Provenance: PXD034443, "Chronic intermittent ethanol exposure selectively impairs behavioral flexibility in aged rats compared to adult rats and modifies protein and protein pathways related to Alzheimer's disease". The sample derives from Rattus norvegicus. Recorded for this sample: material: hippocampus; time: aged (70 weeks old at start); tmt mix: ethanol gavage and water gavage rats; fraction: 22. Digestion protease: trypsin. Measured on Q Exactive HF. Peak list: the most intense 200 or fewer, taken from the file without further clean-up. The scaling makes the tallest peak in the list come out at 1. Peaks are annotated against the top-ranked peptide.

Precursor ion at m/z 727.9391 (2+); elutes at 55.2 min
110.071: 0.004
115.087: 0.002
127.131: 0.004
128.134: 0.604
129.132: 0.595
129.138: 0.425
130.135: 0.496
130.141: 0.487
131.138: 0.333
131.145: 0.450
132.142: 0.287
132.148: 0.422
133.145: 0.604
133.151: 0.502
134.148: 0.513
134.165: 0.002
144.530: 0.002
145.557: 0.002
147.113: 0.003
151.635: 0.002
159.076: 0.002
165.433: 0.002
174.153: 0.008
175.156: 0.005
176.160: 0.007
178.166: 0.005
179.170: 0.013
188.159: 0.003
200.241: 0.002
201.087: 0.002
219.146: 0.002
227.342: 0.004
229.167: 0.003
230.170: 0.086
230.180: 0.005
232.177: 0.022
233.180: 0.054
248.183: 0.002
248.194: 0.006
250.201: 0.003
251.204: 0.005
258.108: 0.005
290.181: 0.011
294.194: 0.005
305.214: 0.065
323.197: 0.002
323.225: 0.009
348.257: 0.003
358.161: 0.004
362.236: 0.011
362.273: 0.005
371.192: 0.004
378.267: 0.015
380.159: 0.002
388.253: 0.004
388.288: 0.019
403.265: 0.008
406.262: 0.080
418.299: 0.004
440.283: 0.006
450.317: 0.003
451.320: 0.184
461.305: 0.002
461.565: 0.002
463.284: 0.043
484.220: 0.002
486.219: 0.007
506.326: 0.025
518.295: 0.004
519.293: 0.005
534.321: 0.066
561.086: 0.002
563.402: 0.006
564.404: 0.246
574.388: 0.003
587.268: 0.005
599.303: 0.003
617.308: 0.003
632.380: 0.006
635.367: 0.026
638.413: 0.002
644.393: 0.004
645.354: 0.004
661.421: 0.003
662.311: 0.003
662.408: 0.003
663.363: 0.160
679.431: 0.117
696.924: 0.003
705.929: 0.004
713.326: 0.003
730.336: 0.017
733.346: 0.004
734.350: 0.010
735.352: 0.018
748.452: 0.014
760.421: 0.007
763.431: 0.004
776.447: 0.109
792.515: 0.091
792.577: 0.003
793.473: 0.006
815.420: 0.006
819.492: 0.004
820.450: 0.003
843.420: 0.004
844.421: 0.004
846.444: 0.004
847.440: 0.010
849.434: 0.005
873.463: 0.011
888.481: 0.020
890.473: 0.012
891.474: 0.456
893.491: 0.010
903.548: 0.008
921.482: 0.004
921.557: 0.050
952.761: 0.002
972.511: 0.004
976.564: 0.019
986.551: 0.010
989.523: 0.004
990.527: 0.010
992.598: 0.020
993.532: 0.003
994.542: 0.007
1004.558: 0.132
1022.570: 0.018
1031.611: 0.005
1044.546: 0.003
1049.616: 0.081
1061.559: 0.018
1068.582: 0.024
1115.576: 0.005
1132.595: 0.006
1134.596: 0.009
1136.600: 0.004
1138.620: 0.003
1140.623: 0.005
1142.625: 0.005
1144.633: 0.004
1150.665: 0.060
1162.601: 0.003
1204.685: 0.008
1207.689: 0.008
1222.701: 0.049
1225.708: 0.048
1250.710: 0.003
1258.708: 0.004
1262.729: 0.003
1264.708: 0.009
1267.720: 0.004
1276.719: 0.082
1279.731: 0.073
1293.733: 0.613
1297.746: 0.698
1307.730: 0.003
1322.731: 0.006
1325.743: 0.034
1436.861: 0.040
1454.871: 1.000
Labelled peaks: 127.131 is reporter ion, 128.134 is reporter ion, 129.132 is reporter ion, 129.138 is reporter ion, 130.135 is reporter ion, 130.141 is reporter ion, 131.138 is reporter ion, 131.145 is reporter ion, 132.142 is reporter ion, 132.148 is reporter ion, 133.145 is reporter ion, 133.151 is reporter ion, 134.148 is reporter ion, 258.108 is int GAE, 305.214 is tag ion, 358.161 is int ELD, 371.192 is int GAEL, 378.267 is a1, 406.262 is b1, 451.320 is y1, 463.284 is b2, 506.326 is a3, 534.321 is b3, 564.404 is y2, 635.367 is a4, 645.354 is b4-H2O, 661.421 is y3-H2O, 662.408 is y3-NH3, 663.363 is b4, 679.431 is y3, 748.452 is a5, 776.447 is b5, 792.515 is y4, 873.463 is b6-H2O, 891.474 is b6, 903.548 is y5-H2O, 921.557 is y5, 976.564 is a7, 986.551 is b7-H2O, 992.598 is y6, 1004.558 is b7, 1031.611 is y7-H2O, 1049.616 is y7, 1454.871 is precursor
Hits: {"(tmtpro)-TGAELDIK(tmtpro)": 0.99}
Calculated monoisotopic mass: 1453.8637 Da; Precursor error: -0.1 ppm; Explained intensity: 78%; Cleavages seen: 7 of 7; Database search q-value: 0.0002